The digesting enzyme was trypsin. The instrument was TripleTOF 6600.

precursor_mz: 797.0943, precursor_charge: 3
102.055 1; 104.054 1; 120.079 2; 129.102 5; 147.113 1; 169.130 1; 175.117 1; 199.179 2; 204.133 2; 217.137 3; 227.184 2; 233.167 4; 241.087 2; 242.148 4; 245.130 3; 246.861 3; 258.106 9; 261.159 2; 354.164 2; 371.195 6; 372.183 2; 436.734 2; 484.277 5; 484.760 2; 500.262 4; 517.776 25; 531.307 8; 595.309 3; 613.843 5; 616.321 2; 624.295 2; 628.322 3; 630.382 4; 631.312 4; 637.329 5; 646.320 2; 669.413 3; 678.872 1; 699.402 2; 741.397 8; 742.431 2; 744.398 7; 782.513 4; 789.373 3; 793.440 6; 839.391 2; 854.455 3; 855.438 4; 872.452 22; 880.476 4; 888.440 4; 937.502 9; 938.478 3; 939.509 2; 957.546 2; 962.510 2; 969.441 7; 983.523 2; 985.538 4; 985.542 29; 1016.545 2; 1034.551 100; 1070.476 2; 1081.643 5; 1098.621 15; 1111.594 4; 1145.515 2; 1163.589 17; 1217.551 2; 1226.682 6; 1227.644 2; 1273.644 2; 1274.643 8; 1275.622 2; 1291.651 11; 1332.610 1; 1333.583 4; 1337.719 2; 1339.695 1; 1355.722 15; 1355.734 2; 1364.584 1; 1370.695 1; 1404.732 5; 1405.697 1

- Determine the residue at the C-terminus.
  Lysine, i.e. K.

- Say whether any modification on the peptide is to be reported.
  No, nothing to report.

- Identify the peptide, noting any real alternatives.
  MLKEELQLLQEPGSYVGEVVK, confident

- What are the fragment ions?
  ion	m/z
y1	147.113
y5	531.307
y6	630.382
y7	793.440
y8	880.476
y9	937.502
y10	1034.551
y10++	517.776
y11	1163.589
y12	1291.651
y12++	646.320
y13	1404.732
b2	245.130
b5	631.312
b6	744.398
b7	872.452
b7++	436.734
b8	985.538
b9	1098.621
b10	1226.682
b10++	613.843
b11	1355.722
y1-H2O	129.102
y10-H2O	1016.545
y12-H2O	1273.644
y12-H2O++	637.329
b7-H2O	854.455
b7-NH3	855.438
b8-NH3++	484.760
b11-H2O	1337.719
a2	217.137
a8	957.546
LQ internal	242.148
QE internal	258.106
ELQ internal	371.195
ELQL internal	484.277
Imm-E	102.055
Imm-M	104.054

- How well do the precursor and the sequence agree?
  Against the calculated m/z of 797.0943, the error is 0.0 ppm.

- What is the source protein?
  26S protease regulatory subunit 8 A (CEY00_Acc12474, A0A2R6QZG3), residues 74 to 94; the same sequence is also encoded elsewhere (other genes: 2).

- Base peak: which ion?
  The peak at m/z 1034.551 is y10: the last 10 residues (PGSYVGEVVK), charge 1+.

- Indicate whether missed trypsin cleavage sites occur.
  Missed after K3; count 1.